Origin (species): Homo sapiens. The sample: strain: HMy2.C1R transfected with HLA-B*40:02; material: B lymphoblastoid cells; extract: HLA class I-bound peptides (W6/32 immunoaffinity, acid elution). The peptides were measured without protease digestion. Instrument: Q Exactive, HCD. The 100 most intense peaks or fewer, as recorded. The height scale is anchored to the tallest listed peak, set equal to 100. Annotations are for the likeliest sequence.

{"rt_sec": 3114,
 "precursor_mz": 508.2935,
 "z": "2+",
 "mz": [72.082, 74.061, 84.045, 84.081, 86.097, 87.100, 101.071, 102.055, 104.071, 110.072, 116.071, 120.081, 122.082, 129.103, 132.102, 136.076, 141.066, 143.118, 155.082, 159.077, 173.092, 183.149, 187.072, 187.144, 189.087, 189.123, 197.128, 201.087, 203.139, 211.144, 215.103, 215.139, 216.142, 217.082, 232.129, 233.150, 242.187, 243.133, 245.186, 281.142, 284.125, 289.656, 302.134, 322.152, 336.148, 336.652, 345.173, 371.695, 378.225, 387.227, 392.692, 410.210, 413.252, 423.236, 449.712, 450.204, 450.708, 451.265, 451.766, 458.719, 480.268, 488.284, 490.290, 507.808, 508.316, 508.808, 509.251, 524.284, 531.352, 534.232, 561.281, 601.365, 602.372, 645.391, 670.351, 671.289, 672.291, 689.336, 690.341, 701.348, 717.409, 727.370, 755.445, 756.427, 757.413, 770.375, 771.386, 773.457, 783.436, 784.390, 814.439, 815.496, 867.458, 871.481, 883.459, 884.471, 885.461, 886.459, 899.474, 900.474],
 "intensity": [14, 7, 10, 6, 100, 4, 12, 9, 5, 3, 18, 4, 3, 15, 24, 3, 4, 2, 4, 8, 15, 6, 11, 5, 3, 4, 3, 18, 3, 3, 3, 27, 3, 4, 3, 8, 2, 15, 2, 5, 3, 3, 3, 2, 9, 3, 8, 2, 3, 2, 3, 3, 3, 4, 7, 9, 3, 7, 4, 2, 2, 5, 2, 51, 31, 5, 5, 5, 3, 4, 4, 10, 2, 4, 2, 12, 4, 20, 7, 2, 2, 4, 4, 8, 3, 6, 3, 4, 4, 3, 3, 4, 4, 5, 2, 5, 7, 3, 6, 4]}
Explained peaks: [(132.102, "y1 +L"), (233.150, "y2 +T"), (531.352, "y5 +GKI"), (645.391, "y6 +N"), (773.457, "y7 +Q"), (387.227, "y7^2+"), (243.133, "b2 +LE"), (670.351, "b6"), (783.436, "b7 +I"), (884.471, "b8 +T"), (755.445, "y7-H2O"), (756.427, "y7-NH3"), (378.225, "y7-H2O^2+"), (885.461, "y8-NH3"), (867.458, "b8-NH3"), (215.139, "a2"), (413.252, "internal-NGKI"), (74.061, "Imm-T"), (84.045, "Imm-E-H2O"), (84.081, "Imm-K-NH3"), (86.097, "Imm-L/I"), (101.071, "Imm-Q"), (102.055, "Imm-E"), (87.100, "Imm-L/I iso1"), (216.142, "a2 iso1"), (886.459, "y8-NH3 iso1")]
Top candidate: LEQNGKITL
Match probability: 0.99
Lower-ranked matches: nothing close
Mods: none | Formula: C44H78N12O15 | Calculated mass: 1014.5710 Da | Precursor error: +1.5 ppm | Intensity explained: 38% | Backbone bonds with an ion: 6 of 8 | Protein: Ectopic P granules protein 5 homolog (EPG5, Q9HCE0) | Position in protein: 2227-2235 | Taxon: Homo sapiens | Precursor neutral mass: 1014.572 Da